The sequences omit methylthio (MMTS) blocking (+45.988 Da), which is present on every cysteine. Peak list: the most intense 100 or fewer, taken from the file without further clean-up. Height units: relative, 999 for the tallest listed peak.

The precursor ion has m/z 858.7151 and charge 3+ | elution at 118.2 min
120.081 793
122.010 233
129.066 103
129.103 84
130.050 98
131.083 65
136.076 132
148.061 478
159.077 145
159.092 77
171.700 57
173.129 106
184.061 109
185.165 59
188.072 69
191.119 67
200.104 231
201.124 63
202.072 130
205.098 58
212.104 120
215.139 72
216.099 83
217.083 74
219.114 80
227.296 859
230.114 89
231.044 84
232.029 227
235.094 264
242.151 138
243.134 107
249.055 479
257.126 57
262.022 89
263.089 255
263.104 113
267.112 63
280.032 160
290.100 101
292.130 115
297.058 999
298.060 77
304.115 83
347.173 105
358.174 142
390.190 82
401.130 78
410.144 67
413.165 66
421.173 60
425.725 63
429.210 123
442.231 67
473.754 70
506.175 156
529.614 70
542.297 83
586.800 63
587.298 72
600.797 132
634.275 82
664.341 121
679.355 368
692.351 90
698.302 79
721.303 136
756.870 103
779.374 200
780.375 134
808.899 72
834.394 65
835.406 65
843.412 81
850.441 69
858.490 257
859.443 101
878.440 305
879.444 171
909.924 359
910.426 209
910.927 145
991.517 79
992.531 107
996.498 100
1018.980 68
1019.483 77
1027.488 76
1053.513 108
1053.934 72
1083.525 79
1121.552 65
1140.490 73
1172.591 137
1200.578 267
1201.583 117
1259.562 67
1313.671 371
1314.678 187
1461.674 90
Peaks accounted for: 148.061 (y1), 297.058 (y2), 410.144 (y3), 159.077 (b2), 230.114 (b3), 358.174 (b4), 429.210 (b5), 542.297 (b6), 679.355 (b7), 996.498 (b10), 1053.513 (b11), 1200.578 (b12), 600.797 (b12 2+), 1313.671 (b13), 808.899 (b16 2+), 909.924 (b18 2+), 1018.980 (b20 2+), 130.050 (y1-H2O), 212.104 (b3-H2O), 756.870 (b15-NH3 2+), 843.412 (b17-H2O 2+), 131.083 (a2), 1172.591 (a12), 129.066 (internal-GA), 173.129 (internal-LS-CO), 191.119 (internal-FA-CO), 200.104 (internal-AQ), 201.124 (internal-LS), 205.098 (internal-GF), 217.083 (internal-SE), 219.114 (internal-FA), 235.094 (internal-LC-CO), 242.151 (internal-QL), 257.126 (internal-GAQ), 263.089 (internal-LC), 263.104 (internal-DF), 290.100 (internal-SSD), 304.115 (internal-SES), 347.173 (internal-FAQ), 421.173 (internal-SDFA), 120.081 (imm(F)), 136.076 (imm(Y)), 298.060 (y2 isotope), 910.426 (b18 2+ isotope), 910.927 (b18 2+ 2nd isotope), 1019.483 (b20 2+ isotope), 1201.583 (b12 isotope), 1314.678 (b13 isotope)
Candidates:
* TGAQAIHPGYGFLSESSDFAQLCE	very strong, 99%
Elemental formula: C112H164N28O38S2; Theoretical neutral mass: 2573.1203 Da; Precursor error: +1.2 ppm; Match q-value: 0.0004; Cleavage: one end was not made by the enzyme

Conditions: Source organism: Arabidopsis thaliana. Sample conditions: strain: Col-0; material: seedlings, 7-day-old; extract: streptavidin pull-down of biotinylated proteins, on-bead trypsin digest. The digesting enzyme was trypsin. Which instrument and fragmentation? Orbitrap Exploris 480 and HCD.